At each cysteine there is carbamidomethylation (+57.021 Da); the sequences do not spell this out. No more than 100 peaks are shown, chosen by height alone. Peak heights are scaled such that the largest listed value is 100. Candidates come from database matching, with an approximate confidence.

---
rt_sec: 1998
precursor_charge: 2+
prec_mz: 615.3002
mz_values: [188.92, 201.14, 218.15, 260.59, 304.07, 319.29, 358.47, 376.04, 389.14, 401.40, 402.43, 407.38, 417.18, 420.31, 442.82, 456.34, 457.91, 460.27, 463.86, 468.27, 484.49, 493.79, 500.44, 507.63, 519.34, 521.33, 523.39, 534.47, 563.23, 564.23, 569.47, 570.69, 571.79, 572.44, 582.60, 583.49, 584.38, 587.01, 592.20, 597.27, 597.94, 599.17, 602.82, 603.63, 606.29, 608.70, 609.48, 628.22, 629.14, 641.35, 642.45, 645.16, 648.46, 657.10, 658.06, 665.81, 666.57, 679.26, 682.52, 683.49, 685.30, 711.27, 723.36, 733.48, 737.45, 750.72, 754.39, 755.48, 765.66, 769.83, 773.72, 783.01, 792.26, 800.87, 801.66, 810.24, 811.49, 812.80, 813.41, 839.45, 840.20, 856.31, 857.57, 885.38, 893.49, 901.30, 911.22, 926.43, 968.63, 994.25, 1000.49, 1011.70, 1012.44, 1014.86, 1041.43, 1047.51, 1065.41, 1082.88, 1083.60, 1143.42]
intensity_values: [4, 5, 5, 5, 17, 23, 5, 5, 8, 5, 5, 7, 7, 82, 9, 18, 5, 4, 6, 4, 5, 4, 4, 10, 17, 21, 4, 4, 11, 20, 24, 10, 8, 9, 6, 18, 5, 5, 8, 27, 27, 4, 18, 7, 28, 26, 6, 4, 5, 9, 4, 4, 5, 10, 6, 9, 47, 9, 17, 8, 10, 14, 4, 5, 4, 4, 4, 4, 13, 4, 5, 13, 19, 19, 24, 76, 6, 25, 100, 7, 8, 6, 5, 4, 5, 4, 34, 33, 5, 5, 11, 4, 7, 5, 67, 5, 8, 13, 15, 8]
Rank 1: GMDIM[Oxidation]FVTTAK, probability 0.99
Calculated monoisotopic mass: 1228.5832 Da
Precursor error: +2.2 ppm
Protein match: Large ribosomal subunit protein uL5 (rplE, A0A1F2PKA6)
Protein positions: 151-161
Taxon: Acetobacterium wieringae
Observed mass: 1228.586 Da
Stretches of unproven order: G1-M2
Fragment annotation: y7 (813.41), y4 (420.31), b7 (810.24), y9 (1041.43), y6 (666.57), b8 (911.22), y8 (926.43), prec-H2O²⁺ (606.29), y3 (319.29), y9²⁺ (521.33), b5 (564.23), b7-H2O (792.26), b3 (304.07), y5 (519.34), b10 (1083.60), b6 (711.27), b10-H2O (1065.41), a4 (389.14), b9 (1012.44), b4 (417.18), y2 (218.15), b8-H2O (893.49), y2-NH3 (201.14), y6-H2O (648.46), b2 (188.92)

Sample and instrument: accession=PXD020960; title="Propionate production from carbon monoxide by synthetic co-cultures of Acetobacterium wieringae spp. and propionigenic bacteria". Organisms in this study: Acetobacterium wieringae and Anaerotignum neopropionicum DSM 3847. Sample details: strain: Acetobacterium wieringae strain JM + Anaerotignum neopropionicum DSM 3847; material: cell pellet; treatment: carbon monoxide with 20 mM acetate; medium: basal medium with 1 mM formate, 0.1 g/L yeast extract, 20 mM acetate, CO/N2/CO2 (50:30:20) headspace; time: day 15; extract: SDS lysate, in-gel trypsin digest; fraction: gel slice 3. The digestion used trypsin. Acquisition: CID on LTQ Orbitrap. Expect fragment mass errors of up to 0.5 m/z.